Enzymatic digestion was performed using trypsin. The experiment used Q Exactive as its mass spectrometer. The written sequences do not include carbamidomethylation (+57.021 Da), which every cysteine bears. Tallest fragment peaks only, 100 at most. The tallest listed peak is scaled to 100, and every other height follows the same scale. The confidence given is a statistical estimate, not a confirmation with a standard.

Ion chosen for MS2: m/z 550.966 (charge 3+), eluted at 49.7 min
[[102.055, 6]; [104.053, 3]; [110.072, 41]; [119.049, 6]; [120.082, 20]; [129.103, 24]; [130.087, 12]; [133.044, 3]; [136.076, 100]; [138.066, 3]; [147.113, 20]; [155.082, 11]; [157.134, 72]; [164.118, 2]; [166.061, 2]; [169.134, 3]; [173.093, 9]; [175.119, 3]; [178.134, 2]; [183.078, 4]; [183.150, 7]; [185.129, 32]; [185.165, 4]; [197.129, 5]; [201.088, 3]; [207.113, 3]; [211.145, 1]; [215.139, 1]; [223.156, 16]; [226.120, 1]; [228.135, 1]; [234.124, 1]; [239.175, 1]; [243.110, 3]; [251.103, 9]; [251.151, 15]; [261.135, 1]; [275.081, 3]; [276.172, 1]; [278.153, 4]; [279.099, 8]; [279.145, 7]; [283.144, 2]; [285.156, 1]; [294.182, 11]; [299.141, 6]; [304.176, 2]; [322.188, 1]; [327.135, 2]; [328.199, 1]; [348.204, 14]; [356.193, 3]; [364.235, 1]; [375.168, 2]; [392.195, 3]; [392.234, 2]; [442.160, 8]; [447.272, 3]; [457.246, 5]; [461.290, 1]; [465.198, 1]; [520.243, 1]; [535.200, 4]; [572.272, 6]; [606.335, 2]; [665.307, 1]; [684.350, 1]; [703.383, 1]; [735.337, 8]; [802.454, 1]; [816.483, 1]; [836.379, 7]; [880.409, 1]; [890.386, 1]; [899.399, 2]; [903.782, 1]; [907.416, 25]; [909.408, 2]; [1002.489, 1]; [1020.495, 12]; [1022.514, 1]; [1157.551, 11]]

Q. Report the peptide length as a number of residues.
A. The peptide is 15 residues long.

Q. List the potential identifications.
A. AIVPIHIAGNLCNMK (99%)

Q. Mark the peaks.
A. 157.134 -> a2 | 110.072 -> Imm-H | 185.129 -> b2 | 907.416 -> y8 | 129.103 -> y1-H2O | 147.113 -> y1 | 348.204 -> int PIH | 1020.495 -> y9 | 130.087 -> y1-NH3 | 1157.551 -> y10 | 836.379 -> y7 | 278.153 -> y2 | 535.200 -> y4-NH3 | 104.053 -> Imm-M | 392.195 -> y3 | 447.272 -> int VPIH | 133.044 -> Imm-C(cam) | 243.110 -> int AGN | 356.193 -> int IAGN | 375.168 -> y3-NH3 | 890.386 -> y8-NH3 | 665.307 -> y5 | 684.350 -> y12^2 | 364.235 -> int IHI | 322.188 -> int HIA | 461.290 -> int PIHI | 285.156 -> int GNL

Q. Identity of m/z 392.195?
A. Peak at m/z 392.195, assigned y3: the last 3 residues (NMK), charge 1+.

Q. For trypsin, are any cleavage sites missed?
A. The peptide contains none.

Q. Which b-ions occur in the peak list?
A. b2.

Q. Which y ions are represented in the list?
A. y1, y2, y3, y5, y7, y8, y9, y10 and y12.